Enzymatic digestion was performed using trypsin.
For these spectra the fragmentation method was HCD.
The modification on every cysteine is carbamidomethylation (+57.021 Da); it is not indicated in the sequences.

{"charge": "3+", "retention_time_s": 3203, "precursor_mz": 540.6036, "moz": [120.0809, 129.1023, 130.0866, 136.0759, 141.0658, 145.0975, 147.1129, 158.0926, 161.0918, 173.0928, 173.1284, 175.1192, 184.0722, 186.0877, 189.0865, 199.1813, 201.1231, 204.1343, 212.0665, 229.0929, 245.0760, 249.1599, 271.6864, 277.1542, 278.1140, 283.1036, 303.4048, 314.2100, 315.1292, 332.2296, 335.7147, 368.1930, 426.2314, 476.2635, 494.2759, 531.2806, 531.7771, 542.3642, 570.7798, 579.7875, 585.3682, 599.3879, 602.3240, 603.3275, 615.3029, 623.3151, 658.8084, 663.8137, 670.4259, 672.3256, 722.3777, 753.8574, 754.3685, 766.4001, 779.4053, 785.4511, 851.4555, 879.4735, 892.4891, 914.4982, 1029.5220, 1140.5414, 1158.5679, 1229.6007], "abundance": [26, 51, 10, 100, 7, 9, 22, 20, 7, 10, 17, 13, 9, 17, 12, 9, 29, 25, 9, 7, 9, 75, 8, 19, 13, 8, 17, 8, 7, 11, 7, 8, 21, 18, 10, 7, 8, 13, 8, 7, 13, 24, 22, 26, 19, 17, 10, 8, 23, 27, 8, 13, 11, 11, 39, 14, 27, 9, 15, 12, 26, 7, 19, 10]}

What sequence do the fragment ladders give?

The 3+ precursor at m/z 540.6036 corresponds to a neutral mass of 1618.789 Da.

y series from the C-terminal end, starting value H2O + H+ (19.018):
y1 147.1129: +128.0951 = K
y2 204.1343: +57.0214 = G
y3 332.2296: +128.0953 = K
y5 542.3642: +210.1346 = maybe L/I + P; order not shown
y6 599.3879: +57.0237 = G
y7 670.4259: +71.0380 = A
y8 785.4511: +115.0252 = D
y9 914.4982: +129.0471 = E
y10 1029.5220: +115.0238 = D
y11 1158.5679: +129.0459 = E
y12 1229.6007: +71.0328 = A
What is left from the last y ion to MH+: 390.20 = an unresolved gap

That gives {390.20}AEDEDAG{210.1346}KGK; these steps do not settle the rest.

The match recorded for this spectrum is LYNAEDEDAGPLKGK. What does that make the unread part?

- LYN: calculated 390.190, observed 390.20
- PL: calculated 210.137, observed 210.1346
The peptide's calculated mass is 1618.784 Da.

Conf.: 99%
Interpreted peaks: {"y1-H2O": 129.1023, "y1-NH3": 130.0866, "Imm-Y": 136.0759, "y1": 147.1129, "int(NA-CO)": 158.0926, "int(NA)": 186.0877, "y2": 204.1343, "int(ED)": 245.0760, "a2": 249.1599, "y5²⁺": 271.6864, "b2": 277.1542, "int(YN)": 278.1140, "int(NAE)": 315.1292, "y3": 332.2296, "y7²⁺": 335.7147, "y5": 542.3642, "y11-H2O²⁺": 570.7798, "y11²⁺": 579.7875, "y6": 599.3879, "y12²⁺": 615.3029, "y13-NH3²⁺": 663.8137, "y7": 670.4259, "y13²⁺": 672.3256, "y14²⁺": 753.8574, "y8": 785.4511, "y9": 914.4982, "y10": 1029.5220, "y11": 1158.5679, "y12": 1229.6007}